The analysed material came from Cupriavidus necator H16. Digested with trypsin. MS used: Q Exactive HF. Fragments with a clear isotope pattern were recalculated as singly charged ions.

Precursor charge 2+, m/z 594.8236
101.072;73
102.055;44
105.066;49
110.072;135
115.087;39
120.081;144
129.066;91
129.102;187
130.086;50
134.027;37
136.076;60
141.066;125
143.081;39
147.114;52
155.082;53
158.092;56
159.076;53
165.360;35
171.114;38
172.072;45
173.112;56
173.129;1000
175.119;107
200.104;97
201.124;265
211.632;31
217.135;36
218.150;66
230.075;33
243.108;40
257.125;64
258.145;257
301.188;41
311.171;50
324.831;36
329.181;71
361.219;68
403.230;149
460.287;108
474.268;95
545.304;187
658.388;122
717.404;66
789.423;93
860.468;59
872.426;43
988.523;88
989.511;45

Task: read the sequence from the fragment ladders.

Precursor m/z 594.8236, charge 2+, neutral mass 1187.633 Da.

y series read C-terminus first; origin at water plus a proton (19.018):
y1 147.114: +128.096 = K
y2 218.150: +71.036 = A
y4 403.230: +185.080 = possibly A + N, or G + Q
y5 474.268: +71.038 = A
y6 545.304: +71.036 = A
y7 658.388: +113.084 = L/I
y8 789.423: +131.035 = M
y9 860.468: +71.045 = A
y(n) 988.523: +128.055 = possibly Q, or A + G
Final y -> MH+: 200.12 = possibly L/I + S, or T + V

Starting from a proton (1.007), the b series reads from the N-terminus:
b2 201.124: +200.117 = possibly L/I + S, or T + V
b3 258.145: +57.021 = G
b4 329.181: +71.036 = A

Putting the steps together: [200.117]GAAMLAA[185.080]AK. This is not a full sequence. Leu and Ile weigh the same, so both are written L.

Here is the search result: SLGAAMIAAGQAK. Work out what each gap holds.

SL accounts for the 200.117 gap (calc. 200.116).
GQ accounts for the 185.080 gap (calc. 185.080).
The whole peptide comes to 1187.633 Da, against 1187.633 measured.

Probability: 99%
Peak identities: 101.072 immonium Q; 115.087 AA-CO internal; 129.066 GA internal; 129.102 y1-H2O; 130.086 y1-NH3; 143.081 AA internal; 147.114 y1; 171.114 LG internal; 173.129 a2; 200.104 QA internal; 201.124 b2; 218.150 y2; 257.125 AGQ internal; 258.145 b3; 301.188 a4; 311.171 b4-H2O; 329.181 b4; 403.230 y4; 474.268 y5; 545.304 y6; 658.388 y7; 789.423 y8; 860.468 y9; 988.523 y11